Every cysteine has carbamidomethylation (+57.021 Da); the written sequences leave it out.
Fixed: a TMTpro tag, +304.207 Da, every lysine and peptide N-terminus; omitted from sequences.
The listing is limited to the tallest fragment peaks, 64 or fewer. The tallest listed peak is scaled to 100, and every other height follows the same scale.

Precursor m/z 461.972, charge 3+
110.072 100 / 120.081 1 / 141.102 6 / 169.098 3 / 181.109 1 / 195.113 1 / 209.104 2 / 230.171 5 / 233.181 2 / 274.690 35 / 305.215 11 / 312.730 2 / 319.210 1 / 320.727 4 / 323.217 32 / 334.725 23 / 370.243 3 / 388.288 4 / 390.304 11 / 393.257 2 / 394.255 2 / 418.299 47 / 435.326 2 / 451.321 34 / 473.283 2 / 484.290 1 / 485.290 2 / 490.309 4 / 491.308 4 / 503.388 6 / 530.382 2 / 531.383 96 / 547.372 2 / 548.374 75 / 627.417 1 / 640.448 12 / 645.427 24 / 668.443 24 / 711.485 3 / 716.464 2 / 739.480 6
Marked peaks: y1 451.32, y2 548.37, y2(2+) 274.69, y3 645.43, y3(2+) 323.22, y4 716.46, b1 418.30, b2 531.38, b3 668.44, b3(2+) 334.73, b4 739.48, b4(2+) 370.24, y3-H2O 627.42, a1 390.30, a2 503.39, a3 640.45, a4 711.49, int(AP-CO) 141.10, int(AP) 169.10, int(HA-CO) 181.11, int(PP) 195.11, int(HA) 209.10, imm. H 110.07, cleaved tag 305.22
Shortlist:
1) LLHAPPK 99%
Formula: C53[13C]14H112N12[15N]4O14; Explained intensity: 93%; Backbone bonds with an ion: 6 of 6; Order not fixed by the main ion series: none

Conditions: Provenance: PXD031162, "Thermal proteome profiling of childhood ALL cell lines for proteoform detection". This sample is of Homo sapiens origin. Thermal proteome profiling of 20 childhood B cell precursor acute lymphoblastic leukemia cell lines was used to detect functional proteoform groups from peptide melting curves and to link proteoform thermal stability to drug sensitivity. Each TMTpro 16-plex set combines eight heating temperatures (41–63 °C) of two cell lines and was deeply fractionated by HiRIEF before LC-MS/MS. The sample: material: cells; health: childhood B cell precursor acute lymphoblastic leukemia; extract: soluble protein after heat treatment; fraction: 57. Cleavage enzyme: trypsin. Instrument: Q Exactive HF; fragmentation: HCD.